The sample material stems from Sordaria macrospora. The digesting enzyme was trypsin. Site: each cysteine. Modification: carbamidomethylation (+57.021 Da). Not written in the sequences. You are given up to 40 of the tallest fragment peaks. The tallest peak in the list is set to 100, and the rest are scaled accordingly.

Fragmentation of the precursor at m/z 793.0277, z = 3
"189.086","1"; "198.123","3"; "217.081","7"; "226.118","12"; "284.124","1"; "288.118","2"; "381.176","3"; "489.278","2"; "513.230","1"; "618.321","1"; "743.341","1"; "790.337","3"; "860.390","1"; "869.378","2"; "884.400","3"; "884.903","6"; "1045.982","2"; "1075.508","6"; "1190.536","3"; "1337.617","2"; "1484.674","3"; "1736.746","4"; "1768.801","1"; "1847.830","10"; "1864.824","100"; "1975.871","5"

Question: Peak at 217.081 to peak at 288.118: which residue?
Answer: The interval measures 71.037 and matches alanine (A), residue mass 71.037.

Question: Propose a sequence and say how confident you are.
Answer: TDAPQPPADFFDTNNQEGERK
Match confidence: 99%

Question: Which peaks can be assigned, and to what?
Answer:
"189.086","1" a2; "198.123","3" PQ-CO internal; "217.081","7" b2; "226.118","12" PQ internal; "284.124","1" DAP internal; "288.118","2" b3; "381.176","3" PPAD internal; "489.278","2" y4; "513.230","1" b5; "618.321","1" y5; "743.341","1" ?; "790.337","3" ?; "860.390","1" ?; "869.378","2" ?; "884.400","3" y15 2+; "884.903","6" ?; "1045.982","2" ?; "1075.508","6" y9; "1190.536","3" y10; "1337.617","2" y11; "1484.674","3" y12; "1736.746","4" ?; "1768.801","1" ?; "1847.830","10" y16-NH3; "1864.824","100" ?; "1975.871","5" y17-NH3

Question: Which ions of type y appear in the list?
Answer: y4, y5, y9, y10, y11, y12 and y15.

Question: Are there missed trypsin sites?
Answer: Yes, 1: after R20.

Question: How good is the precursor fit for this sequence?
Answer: Taking 793.0279 as the calculated m/z, the error equals -0.2 ppm.

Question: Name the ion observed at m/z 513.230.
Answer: The annotation at m/z 513.230 is b5, which stands for the first 5 residues (TDAPQ), charge 1+.